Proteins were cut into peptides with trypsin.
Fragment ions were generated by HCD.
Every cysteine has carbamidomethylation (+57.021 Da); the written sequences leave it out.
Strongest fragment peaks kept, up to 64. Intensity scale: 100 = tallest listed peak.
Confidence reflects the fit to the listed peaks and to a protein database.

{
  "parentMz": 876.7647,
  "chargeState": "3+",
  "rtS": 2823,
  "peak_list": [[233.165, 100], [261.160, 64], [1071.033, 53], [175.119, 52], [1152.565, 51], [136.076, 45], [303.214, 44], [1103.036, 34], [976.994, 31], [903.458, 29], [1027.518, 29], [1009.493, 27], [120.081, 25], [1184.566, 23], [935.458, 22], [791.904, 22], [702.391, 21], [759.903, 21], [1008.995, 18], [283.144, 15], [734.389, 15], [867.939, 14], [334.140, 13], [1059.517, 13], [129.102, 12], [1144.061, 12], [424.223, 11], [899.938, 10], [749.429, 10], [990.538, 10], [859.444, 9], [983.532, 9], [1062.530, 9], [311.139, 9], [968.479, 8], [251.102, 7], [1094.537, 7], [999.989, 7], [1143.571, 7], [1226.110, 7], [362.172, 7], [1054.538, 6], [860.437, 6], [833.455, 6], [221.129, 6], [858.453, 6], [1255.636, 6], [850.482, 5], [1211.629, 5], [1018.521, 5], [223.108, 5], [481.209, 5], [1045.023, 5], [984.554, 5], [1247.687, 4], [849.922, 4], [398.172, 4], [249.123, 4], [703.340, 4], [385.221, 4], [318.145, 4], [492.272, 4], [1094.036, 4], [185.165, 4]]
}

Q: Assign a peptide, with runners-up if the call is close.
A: {"LFYSTFATDDRKEGM[+15.9949]TAFVEKR": "99%"}

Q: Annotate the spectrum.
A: 175.119 [y(1)], 303.214 [y(2)], 749.429 [y(6)], 850.482 [y(7)], 1054.538 [y(9)], 734.389 [y(12)(2+)], 791.904 [y(13)(2+)], 899.938 [y(15)(2+)], 935.458 [y(16)(2+)], 1008.995 [y(17)(2+)], 1059.517 [y(18)(2+)], 1103.036 [y(19)(2+)], 1184.566 [y(20)(2+)], 261.160 [b(2)], 424.223 [b(3)], 833.455 [y(7)-NH3], 990.538 [y(9)-CH4SO], 702.391 [y(12)-CH4SO(2+)], 759.903 [y(13)-CH4SO(2+)], 867.939 [y(15)-CH4SO(2+)], 903.458 [y(16)-CH4SO(2+)], 976.994 [y(17)-CH4SO(2+)], 999.989 [y(17)-H2O(2+)], 1027.518 [y(18)-CH4SO(2+)], 1071.033 [y(19)-CH4SO(2+)], 1094.036 [y(19)-H2O(2+)], 1152.565 [y(20)-CH4SO(2+)], 233.165 [a(2)], 221.129 [int. TF-CO], 223.108 [int. YS-CO], 249.123 [int. TF], 251.102 [int. YS], 283.144 [int. FY-CO], 311.139 [int. FY], 398.172 [int. FYS], 120.081 [Imm-F], 136.076 [Imm-Y], 1009.493 [y(17)(2+) isotope], 1094.537 [y(19)-H2O(2+) isotope]

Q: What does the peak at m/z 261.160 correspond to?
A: What appears at m/z 261.160 is b(2), namely the first 2 residues (LF), charge 1+.

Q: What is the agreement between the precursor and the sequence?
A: Against the calculated m/z of 876.7636, the error is +1.2 ppm.